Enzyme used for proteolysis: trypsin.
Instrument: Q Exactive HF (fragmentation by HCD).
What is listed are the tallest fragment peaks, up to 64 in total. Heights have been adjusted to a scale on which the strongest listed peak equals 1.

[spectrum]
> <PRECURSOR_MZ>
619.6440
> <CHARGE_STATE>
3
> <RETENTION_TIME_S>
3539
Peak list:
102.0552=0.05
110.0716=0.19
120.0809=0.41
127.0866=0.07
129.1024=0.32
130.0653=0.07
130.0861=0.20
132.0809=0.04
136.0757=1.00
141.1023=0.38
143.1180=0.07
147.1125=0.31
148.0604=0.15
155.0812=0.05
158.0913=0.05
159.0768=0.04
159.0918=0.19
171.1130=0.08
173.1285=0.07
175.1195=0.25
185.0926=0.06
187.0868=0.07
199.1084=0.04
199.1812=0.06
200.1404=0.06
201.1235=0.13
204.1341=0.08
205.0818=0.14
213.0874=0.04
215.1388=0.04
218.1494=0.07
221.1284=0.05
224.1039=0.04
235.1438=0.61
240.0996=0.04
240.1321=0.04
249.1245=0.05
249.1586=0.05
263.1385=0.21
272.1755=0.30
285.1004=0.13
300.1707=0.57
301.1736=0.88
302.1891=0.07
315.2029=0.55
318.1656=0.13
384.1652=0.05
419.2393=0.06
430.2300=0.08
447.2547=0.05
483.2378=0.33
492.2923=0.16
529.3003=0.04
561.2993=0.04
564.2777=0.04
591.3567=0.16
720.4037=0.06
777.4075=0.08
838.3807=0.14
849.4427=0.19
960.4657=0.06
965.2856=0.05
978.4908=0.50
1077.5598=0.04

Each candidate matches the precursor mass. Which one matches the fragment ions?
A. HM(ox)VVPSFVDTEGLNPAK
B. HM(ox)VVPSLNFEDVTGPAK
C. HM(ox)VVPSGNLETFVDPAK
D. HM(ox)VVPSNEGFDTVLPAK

Result: C, HM(ox)VVPSGNLETFVDPAK. The b and y ion matches total 6 for A, 6 for B, 10 for C and 6 for D.

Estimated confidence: firm
What each peak is: imm(E) = 102.0552, imm(H) = 110.0716, imm(F) = 120.0809, y1-H2O = 129.1024, y1-NH3 = 130.0861, y1 = 147.1125, y2-H2O = 200.1404, y2-NH3 = 201.1235, y2 = 218.1494, b2 = 285.1004, y3 = 315.2029, b3 = 384.1652, b4-CH4SO = 419.2393, y4 = 430.2300, b4 = 483.2378, y5 = 529.3003, y7 = 777.4075, b8 = 838.3807